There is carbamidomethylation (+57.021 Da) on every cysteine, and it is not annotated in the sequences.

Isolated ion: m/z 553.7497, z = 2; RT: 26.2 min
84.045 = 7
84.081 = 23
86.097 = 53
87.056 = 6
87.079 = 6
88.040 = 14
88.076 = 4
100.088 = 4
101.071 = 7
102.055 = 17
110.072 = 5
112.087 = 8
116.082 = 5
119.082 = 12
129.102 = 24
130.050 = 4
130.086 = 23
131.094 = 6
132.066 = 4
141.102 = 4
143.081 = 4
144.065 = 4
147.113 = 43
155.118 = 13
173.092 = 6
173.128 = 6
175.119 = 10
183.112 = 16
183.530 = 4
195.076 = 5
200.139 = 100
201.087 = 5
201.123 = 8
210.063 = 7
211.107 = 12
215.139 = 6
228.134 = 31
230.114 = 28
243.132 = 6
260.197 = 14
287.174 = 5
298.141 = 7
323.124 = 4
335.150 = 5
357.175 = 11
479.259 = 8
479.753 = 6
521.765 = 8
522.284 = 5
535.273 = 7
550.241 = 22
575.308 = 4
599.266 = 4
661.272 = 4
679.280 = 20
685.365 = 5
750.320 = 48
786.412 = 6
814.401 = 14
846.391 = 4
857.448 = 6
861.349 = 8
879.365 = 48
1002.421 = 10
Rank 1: NLEAETNCR (99%)
Modified residues: only the fixed ones; Chemical formula: C42H71N15O18S; Precursor error: +2.4 ppm; Bond coverage: 6 of 8; Organism: Caenorhabditis elegans; Order not fixed by the main ion series: N1-L2, T6-N7
Labelled peaks:
84.045 = 7 imm(E-H2O)
84.081 = 23 n/a
86.097 = 53 imm(L/I)
87.056 = 6 a1
87.079 = 6 n/a
88.040 = 14 n/a
88.076 = 4 n/a
100.088 = 4 n/a
101.071 = 7 n/a
102.055 = 17 imm(E)
110.072 = 5 n/a
112.087 = 8 imm(R-NH3)
116.082 = 5 n/a
119.082 = 12 n/a
129.102 = 24 n/a
130.050 = 4 n/a
130.086 = 23 n/a
131.094 = 6 n/a
132.066 = 4 n/a
141.102 = 4 n/a
143.081 = 4 n/a
144.065 = 4 n/a
147.113 = 43 n/a
155.118 = 13 n/a
173.092 = 6 int EA-CO
173.128 = 6 n/a
175.119 = 10 y1
183.112 = 16 n/a
183.530 = 4 n/a
195.076 = 5 n/a
200.139 = 100 a2
201.087 = 5 int EA
201.123 = 8 n/a
210.063 = 7 n/a
211.107 = 12 b2-NH3
215.139 = 6 int LE-CO
228.134 = 31 b2
230.114 = 28 n/a
243.132 = 6 int LE
260.197 = 14 n/a
287.174 = 5 n/a
298.141 = 7 n/a
323.124 = 4 n/a
335.150 = 5 y2
357.175 = 11 b3
479.259 = 8 n/a
479.753 = 6 n/a
521.765 = 8 n/a
522.284 = 5 n/a
535.273 = 7 n/a
550.241 = 22 y4
575.308 = 4 n/a
599.266 = 4 n/a
661.272 = 4 y5-H2O
679.280 = 20 y5
685.365 = 5 n/a
750.320 = 48 y6
786.412 = 6 n/a
814.401 = 14 n/a
846.391 = 4 n/a
857.448 = 6 n/a
861.349 = 8 y7-H2O
879.365 = 48 y7
1002.421 = 10 n/a

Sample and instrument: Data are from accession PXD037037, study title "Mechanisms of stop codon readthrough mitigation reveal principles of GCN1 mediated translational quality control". The study's record names Caenorhabditis elegans and Homo sapiens. For digestion, trypsin was used. MS/MS on Q Exactive HF, fragmentation by HCD.